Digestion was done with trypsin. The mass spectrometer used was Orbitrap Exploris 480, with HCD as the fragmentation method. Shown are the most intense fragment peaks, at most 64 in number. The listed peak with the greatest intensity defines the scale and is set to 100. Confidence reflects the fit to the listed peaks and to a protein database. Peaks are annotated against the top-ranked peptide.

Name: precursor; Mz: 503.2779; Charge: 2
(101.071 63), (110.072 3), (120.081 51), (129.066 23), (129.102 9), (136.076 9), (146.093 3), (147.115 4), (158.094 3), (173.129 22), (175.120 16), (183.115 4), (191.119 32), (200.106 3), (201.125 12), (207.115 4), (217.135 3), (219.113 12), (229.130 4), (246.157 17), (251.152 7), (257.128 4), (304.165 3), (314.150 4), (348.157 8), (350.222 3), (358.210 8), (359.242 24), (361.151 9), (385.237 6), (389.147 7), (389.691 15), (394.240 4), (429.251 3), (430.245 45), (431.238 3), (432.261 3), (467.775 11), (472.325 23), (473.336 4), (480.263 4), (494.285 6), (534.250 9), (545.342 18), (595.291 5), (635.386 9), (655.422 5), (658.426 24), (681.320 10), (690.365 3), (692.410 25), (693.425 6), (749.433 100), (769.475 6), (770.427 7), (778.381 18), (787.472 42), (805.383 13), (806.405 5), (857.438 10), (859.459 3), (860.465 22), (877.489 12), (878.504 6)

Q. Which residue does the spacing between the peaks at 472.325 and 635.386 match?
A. A gap of 163.061 fits tyrosine (Y), residue mass 163.063.

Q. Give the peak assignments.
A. {"175.12": "y1 +R", "246.16": "y2 +A", "359.24": "y3 +L", "472.33": "y4 +I", "635.39": "y5 +Y", "692.41": "y6 +G", "749.43": "y7 +G", "877.49": "y8 +Q", "129.07": "b2 +GA", "257.13": "b3 +Q", "314.15": "b4 +G", "158.09": "y1-NH3", "860.47": "y8-NH3", "101.07": "a2", "229.13": "a3", "200.11": "internal-AQ", "136.08": "imm Y"}

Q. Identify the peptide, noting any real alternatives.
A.
1. GAQGGYILAR | confident, 99%
Likely also present: AFEIIREK (2+, m/z 503.29): y1 147.12, b2 219.11, b3 348.16, y3 432.26, y4 545.34, y5 658.43, y6 787.47